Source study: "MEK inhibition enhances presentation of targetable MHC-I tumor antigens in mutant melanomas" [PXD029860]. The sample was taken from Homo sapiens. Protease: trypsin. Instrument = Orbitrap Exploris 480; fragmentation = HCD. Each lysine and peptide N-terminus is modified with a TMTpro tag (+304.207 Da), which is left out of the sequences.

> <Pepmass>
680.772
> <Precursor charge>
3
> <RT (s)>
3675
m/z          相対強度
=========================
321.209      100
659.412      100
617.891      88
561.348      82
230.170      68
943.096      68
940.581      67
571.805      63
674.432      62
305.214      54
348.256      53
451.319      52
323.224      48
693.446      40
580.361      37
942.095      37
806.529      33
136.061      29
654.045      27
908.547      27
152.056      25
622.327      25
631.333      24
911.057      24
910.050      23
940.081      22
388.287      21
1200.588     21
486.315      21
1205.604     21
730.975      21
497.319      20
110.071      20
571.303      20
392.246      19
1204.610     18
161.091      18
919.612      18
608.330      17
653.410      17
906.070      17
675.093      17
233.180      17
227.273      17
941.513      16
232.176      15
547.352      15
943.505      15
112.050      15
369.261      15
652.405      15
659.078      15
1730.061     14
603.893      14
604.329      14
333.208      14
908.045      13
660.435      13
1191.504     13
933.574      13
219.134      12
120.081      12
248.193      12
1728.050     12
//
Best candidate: KQQQILLEK
Certainty: 0.99
Bond coverage: 7 of 8 | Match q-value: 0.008 | From protein: Kanadaptin (SLC4A1AP, Q9BWU0) | Order taken from the database: none
Assigned peaks: 451.32 y(1) | 580.36 y(2) | 693.45 y(3) | 806.53 y(4) | 919.61 y(5) | 369.26 b(1)++ | 497.32 b(3)++ | 561.35 b(4)++ | 617.89 b(5)++ | 674.43 b(6)++ | 730.98 b(7)++ | 675.09 precursor-NH3+++ | 305.21 cleaved tag